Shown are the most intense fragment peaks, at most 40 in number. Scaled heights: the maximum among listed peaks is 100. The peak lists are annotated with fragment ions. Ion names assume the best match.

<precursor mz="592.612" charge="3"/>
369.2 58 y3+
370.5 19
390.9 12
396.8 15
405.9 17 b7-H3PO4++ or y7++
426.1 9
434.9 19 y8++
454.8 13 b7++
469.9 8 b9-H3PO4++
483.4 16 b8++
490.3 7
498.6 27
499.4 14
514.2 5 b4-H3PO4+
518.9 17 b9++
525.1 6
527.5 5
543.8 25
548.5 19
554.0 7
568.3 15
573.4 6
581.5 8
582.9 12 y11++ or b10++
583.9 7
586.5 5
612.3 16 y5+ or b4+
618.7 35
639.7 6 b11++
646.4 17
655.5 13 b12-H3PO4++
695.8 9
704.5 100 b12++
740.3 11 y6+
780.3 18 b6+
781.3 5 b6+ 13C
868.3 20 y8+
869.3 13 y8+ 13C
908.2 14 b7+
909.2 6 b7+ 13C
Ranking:
1) (+229.16)-AGSS(+79.97)PAQGAQNEPPR (likely, 70%)
2) (+229.16)-AGS(+79.97)SPAQGAQNEPPR (unlikely, 25%)
The fragments leave the site open.
Protein: Transcription factor 20 (TCF20, Q9UGU0)
Residues: 556-570
Species: Homo sapiens

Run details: organism=Homo sapiens. Conditions of this sample: strain: HEK293T; material: cells; extract: phosphopeptide enrichment (Fe-NTA); fraction: 2. Proteolysis: trypsin. Run on Orbitrap Fusion Lumos, fragmented with CID. Fragment tolerance: 0.5 m/z.